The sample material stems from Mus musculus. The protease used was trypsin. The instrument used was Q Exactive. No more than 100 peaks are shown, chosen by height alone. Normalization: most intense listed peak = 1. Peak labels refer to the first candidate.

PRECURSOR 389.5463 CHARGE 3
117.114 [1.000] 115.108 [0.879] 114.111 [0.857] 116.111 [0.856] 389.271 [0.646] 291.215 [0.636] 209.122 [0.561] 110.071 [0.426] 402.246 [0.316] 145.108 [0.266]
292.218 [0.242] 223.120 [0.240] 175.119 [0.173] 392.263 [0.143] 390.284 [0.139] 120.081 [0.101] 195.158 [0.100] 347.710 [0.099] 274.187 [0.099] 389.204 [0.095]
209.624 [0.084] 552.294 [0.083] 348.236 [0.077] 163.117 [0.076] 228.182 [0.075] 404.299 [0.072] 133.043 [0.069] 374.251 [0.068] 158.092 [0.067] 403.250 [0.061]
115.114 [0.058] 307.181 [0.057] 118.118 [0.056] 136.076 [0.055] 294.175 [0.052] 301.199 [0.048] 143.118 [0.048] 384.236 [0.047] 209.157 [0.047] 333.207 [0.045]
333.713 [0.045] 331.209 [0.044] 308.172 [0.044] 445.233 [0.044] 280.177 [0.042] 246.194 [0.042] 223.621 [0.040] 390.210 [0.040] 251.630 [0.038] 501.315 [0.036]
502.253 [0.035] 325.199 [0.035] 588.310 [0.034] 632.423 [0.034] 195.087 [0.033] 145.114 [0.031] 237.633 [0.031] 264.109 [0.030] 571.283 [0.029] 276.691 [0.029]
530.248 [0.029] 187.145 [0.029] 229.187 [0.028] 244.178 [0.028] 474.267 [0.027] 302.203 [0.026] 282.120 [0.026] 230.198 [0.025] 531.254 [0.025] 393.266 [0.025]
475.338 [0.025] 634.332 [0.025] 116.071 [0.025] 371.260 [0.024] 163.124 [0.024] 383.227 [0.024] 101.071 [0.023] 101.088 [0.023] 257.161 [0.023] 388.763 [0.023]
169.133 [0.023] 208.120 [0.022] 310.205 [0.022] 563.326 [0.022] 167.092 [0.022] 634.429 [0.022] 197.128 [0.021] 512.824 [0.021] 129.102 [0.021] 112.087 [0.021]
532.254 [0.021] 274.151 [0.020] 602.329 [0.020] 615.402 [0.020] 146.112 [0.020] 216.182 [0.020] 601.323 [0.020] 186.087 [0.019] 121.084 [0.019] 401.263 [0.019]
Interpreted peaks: 291.215 is y1 +K(itraq4) | 392.263 is y2 +T | 552.294 is y3 +C(cam) | 308.172 is b1 +(itraq4)-Y | 445.233 is b2 +H | 223.120 is b2++ | 502.253 is b3 +G | 251.630 is b3++ | 274.187 is y1-NH3 | 374.251 is y2-H2O | 280.177 is a1 | 110.071 is imm H | 133.043 is imm C(cam) | 136.076 is imm Y | 145.108 is intact tag | 114.111 is tag reporter | 115.108 is tag reporter | 115.114 is tag reporter | 116.111 is tag reporter | 117.114 is tag reporter | 118.118 is tag reporter isotope | 146.112 is intact tag isotope | 223.621 is b2++ isotope | 292.218 is y1 isotope | 393.266 is y2 isotope
Best candidate: (itraq4)-YHGIC(cam)TK(itraq4), 0.98
Modifications: an iTRAQ 4-plex tag on the N-terminus, carbamidomethylation on C5 and an iTRAQ 4-plex tag on K7; Monoisotopic mass: 1165.6157 Da; Error: +1.1 ppm; Explained intensity: 59%; Cleavages seen: 6 of 6; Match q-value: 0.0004; Neutral mass: 1165.617 Da